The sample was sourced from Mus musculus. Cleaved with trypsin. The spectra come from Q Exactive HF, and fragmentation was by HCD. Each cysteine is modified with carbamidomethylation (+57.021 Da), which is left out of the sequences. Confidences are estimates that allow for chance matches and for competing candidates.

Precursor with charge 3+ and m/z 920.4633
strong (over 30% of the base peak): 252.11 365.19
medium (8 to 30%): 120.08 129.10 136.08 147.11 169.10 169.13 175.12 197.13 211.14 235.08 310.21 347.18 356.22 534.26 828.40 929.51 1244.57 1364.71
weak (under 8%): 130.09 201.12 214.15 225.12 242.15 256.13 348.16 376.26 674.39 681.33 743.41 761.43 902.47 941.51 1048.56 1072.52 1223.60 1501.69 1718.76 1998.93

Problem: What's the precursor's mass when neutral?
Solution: A neutral mass of 2758.368 Da follows from (m/z − 1.00728) × 3.

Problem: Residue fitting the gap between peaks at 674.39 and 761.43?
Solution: Delta = 87.04; match: serine (S) (residue mass 87.03).

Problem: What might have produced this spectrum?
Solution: NHIPVLSPALTDGSLGDMIFFHSYK (prob. 0.99)

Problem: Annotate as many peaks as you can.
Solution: b2 252.11; b3 365.19; b2-NH3 235.08; immonium F 120.08; int(PV) 197.13; int(PV-CO) 169.13; y10 1244.57; immonium Y 136.08; y1-H2O 129.10; y1 147.11; y6 828.40; y4 534.26; int(IPV) 310.21; b3-H2O 347.18; b9 929.51; int(PA) 169.10; int(IP) 211.14; y13 1501.69; b3-NH3 348.16; y5 681.33; y1-NH3 130.09; int(LS) 201.12; y8 1072.52; y18 1998.93; b7 761.43; b6 674.39; int(SPA) 256.13; b7-H2O 743.41

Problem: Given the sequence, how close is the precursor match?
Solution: From the calculated m/z, 920.4669, an error of -3.9 ppm follows.

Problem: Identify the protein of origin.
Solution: Deoxyhypusine synthase (Dhps, Q3TXU5), residues 227 to 251.

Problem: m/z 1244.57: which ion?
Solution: Ion: y10. m/z: 1244.57. Corresponds to the last 10 residues (GDMIFFHSYK), charge 1+.